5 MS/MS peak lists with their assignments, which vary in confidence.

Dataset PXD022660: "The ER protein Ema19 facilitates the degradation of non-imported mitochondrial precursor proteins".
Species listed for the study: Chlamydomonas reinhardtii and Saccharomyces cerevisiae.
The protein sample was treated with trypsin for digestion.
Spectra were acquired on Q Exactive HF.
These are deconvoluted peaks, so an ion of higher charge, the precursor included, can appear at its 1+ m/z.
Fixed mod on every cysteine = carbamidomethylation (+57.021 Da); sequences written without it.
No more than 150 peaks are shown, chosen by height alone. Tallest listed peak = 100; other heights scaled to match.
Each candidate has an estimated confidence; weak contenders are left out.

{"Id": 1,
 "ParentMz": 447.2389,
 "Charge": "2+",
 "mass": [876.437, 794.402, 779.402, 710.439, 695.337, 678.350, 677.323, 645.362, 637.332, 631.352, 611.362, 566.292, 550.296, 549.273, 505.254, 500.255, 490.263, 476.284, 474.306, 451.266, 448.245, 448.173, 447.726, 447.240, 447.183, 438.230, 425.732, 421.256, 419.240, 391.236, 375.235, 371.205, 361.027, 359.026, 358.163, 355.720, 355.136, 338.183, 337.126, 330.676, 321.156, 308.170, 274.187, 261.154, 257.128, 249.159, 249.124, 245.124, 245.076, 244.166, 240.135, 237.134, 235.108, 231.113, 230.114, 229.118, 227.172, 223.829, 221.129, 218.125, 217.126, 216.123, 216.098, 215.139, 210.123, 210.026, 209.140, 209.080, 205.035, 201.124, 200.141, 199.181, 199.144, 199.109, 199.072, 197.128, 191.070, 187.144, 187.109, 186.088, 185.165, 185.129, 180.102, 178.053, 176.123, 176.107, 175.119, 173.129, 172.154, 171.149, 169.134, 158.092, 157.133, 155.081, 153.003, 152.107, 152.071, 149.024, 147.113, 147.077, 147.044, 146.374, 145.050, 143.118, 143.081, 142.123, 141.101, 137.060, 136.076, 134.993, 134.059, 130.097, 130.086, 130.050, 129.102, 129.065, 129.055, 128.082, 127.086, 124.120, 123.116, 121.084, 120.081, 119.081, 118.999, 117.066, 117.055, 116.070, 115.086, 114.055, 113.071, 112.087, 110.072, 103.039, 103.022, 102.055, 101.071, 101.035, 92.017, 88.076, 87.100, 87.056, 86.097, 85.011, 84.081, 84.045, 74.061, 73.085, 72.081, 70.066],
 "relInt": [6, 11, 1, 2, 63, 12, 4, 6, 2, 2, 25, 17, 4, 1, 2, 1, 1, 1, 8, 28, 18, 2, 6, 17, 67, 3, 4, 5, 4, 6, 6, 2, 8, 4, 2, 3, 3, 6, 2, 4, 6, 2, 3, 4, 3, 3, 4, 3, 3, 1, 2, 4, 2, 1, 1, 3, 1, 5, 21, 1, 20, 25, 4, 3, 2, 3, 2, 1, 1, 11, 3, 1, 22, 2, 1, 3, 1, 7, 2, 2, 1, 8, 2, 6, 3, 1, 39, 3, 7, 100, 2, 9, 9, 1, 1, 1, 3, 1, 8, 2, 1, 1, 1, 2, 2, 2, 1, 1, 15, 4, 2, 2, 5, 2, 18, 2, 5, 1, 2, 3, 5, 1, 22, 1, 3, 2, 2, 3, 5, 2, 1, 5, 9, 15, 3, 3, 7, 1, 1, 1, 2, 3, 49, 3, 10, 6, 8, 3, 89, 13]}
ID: VVEDLYR
Confidence in the match: 95%
Next best: none close
Fragment matches: 171.149 a2+, 72.081 immonium V, 695.337 y5+, 86.097 immonium L/I, 175.119 y1+, 451.266 y3+, 199.144 b2+, 447.240 p++, 566.292 y4+, 136.076 immonium Y, 794.402 y6+, 201.124 int. VE-CO, 158.092 y1-NH3+, 172.154 a2+ isotope, 84.045 immonium E-H2O, 321.156 y2-NH3+, 338.183 y2+, 112.087 immonium R-NH3, 677.323 y5-H2O+, 438.230 p-H2O++, 102.055 immonium E, 245.076 int. ED, 229.118 int. VE, 176.123 y1+ isotope, 73.085 immonium V isotope, 358.163 int. EDL, 87.100 immonium L/I isotope, 549.273 y4-NH3+

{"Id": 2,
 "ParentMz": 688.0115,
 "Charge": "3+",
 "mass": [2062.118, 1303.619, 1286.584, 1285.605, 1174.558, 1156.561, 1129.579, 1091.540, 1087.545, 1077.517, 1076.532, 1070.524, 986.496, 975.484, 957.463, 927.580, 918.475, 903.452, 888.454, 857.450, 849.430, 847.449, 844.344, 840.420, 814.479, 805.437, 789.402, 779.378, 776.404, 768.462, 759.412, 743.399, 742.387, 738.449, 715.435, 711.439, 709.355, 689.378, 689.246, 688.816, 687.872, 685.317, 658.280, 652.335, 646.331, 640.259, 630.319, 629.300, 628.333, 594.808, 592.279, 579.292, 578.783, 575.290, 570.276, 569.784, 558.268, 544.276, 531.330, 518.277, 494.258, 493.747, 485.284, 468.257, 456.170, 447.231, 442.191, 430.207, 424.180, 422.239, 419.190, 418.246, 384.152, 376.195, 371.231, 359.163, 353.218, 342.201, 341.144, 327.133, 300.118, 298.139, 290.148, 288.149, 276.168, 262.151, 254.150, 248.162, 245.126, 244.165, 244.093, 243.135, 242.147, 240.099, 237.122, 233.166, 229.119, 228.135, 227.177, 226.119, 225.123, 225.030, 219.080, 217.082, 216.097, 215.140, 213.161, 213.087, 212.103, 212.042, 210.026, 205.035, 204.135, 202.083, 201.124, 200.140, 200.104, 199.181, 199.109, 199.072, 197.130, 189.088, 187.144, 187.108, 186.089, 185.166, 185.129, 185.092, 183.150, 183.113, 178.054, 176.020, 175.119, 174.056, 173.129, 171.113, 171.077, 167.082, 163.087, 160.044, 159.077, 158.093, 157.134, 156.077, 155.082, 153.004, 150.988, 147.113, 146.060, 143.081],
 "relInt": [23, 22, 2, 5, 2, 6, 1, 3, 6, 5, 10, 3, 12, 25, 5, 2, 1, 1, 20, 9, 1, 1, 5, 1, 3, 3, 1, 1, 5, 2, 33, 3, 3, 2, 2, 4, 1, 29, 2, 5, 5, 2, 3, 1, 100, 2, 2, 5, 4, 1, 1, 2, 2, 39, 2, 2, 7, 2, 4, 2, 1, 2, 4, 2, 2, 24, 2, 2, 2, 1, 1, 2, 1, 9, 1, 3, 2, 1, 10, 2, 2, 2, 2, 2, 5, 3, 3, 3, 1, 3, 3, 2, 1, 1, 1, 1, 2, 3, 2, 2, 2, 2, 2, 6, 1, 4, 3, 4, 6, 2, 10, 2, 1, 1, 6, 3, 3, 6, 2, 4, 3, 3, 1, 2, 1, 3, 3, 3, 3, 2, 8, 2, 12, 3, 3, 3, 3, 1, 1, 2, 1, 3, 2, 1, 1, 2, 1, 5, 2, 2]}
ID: unassigned

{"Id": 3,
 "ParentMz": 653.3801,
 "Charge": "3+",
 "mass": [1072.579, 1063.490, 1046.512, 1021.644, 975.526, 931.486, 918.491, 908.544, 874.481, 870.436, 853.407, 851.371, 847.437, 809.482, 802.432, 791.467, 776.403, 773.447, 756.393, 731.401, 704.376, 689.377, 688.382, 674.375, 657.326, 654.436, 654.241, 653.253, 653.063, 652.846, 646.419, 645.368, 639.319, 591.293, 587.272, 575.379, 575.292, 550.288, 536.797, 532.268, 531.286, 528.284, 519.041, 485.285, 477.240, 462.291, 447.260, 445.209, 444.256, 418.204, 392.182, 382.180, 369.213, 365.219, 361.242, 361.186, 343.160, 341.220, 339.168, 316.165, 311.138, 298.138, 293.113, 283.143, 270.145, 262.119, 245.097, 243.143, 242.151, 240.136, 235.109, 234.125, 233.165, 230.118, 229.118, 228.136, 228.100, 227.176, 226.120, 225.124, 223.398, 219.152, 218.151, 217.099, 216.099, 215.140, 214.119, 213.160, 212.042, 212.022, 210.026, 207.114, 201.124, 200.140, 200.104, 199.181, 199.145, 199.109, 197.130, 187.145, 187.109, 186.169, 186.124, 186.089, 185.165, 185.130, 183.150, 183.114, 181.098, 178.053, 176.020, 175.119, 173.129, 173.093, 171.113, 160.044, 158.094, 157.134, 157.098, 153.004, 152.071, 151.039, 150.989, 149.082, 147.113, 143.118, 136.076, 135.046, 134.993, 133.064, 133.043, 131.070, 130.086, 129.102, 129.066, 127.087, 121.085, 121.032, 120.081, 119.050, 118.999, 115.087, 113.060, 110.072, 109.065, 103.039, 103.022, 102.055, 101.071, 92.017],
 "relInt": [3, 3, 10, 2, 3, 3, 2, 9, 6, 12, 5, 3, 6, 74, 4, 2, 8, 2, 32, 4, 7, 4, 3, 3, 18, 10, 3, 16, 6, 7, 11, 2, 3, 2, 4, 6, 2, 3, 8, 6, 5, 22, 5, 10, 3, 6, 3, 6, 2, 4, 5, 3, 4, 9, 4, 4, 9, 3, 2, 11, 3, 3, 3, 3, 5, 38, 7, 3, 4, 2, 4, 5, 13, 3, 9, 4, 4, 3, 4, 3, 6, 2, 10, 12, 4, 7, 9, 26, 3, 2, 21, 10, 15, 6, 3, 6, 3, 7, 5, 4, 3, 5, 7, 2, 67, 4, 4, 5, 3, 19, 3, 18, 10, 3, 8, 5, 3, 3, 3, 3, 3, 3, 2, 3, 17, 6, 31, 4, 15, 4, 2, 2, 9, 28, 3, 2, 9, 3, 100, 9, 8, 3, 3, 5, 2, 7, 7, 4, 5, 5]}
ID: no confident match

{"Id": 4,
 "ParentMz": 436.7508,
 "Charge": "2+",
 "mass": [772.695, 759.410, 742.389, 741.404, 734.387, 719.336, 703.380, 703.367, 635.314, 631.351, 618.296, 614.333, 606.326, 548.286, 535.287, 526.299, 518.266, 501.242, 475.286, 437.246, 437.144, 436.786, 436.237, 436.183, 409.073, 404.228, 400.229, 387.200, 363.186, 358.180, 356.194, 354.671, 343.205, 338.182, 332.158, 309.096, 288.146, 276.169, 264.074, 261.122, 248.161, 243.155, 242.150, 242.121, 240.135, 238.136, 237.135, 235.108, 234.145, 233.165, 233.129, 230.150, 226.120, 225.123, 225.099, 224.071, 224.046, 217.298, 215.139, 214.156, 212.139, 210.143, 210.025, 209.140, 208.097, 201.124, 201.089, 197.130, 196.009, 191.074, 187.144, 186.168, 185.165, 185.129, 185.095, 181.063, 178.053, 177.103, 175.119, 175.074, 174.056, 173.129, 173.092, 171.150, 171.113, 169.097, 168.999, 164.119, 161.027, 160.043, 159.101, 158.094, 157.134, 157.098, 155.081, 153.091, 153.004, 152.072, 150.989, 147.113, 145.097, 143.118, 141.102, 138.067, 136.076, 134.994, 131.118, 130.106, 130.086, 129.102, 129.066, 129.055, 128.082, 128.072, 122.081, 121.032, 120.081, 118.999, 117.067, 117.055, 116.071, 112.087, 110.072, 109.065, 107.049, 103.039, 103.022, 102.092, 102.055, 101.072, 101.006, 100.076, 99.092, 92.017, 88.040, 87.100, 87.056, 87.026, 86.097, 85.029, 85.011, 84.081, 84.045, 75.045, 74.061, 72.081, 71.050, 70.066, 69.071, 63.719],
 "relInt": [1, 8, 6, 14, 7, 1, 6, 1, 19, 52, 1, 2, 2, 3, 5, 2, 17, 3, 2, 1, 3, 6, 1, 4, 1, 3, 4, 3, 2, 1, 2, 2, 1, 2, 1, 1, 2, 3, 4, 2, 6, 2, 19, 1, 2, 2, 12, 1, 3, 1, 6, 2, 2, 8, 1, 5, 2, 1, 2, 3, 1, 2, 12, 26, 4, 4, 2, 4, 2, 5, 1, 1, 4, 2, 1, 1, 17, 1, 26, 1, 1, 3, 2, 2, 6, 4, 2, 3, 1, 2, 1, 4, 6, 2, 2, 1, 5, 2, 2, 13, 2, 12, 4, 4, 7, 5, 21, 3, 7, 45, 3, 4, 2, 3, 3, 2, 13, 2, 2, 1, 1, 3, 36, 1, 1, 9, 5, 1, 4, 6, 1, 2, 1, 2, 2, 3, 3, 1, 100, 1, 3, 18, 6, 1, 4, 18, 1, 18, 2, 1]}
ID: IQLNQTR
Confidence in the match: 95%
Next best: none close
Fragment matches: 86.097 immonium L/I, 631.351 y5+, 175.119 y1+, 242.150 b2+, 518.266 y4+, 741.404 y6-H2O+, 225.123 b2-NH3+, 759.410 y6+, 84.045 immonium Q-NH3, 742.389 y6-NH3+, 101.072 immonium Q, 74.061 immonium T, 158.094 y1-NH3+, 214.156 a2+, 87.100 immonium L/I isotope, 404.228 y3+, 112.087 immonium R-NH3, 87.056 immonium N, 276.169 y2+, 501.242 y4-NH3+, 387.200 y3-NH3+, 356.194 int. QLN, 243.155 b2+ isotope, 614.333 y5-NH3+

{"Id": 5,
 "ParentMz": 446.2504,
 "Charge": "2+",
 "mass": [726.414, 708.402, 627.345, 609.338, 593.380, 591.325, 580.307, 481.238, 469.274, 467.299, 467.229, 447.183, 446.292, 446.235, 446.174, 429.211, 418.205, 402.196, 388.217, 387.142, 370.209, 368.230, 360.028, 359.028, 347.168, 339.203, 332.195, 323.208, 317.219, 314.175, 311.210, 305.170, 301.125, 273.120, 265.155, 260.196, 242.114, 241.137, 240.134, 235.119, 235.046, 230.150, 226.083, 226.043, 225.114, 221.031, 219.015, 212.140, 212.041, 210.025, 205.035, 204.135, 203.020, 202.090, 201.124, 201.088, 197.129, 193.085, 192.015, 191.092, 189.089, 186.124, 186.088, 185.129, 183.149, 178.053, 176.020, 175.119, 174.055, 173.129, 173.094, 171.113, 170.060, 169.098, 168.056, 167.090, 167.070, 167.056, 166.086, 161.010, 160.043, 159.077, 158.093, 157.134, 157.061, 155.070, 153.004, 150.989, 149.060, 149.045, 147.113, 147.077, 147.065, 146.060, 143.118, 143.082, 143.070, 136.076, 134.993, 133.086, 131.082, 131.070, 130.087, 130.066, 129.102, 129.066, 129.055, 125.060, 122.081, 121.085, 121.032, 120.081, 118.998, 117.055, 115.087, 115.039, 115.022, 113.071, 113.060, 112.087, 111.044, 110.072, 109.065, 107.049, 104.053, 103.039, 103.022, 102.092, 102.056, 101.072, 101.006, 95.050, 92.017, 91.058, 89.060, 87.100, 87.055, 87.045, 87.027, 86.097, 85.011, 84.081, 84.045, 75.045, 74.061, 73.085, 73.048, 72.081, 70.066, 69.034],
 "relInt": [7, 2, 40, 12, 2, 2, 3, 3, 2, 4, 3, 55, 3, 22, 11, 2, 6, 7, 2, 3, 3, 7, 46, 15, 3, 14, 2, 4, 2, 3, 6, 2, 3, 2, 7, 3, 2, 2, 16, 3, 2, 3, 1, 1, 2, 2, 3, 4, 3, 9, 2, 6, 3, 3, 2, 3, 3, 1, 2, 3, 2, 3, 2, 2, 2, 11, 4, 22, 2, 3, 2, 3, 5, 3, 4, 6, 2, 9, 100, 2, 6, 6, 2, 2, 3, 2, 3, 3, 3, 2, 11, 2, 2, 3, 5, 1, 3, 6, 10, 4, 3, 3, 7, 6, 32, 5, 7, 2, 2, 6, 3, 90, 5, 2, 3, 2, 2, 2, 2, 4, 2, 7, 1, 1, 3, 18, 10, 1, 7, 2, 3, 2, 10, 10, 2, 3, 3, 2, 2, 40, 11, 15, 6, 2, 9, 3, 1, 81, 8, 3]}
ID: unassigned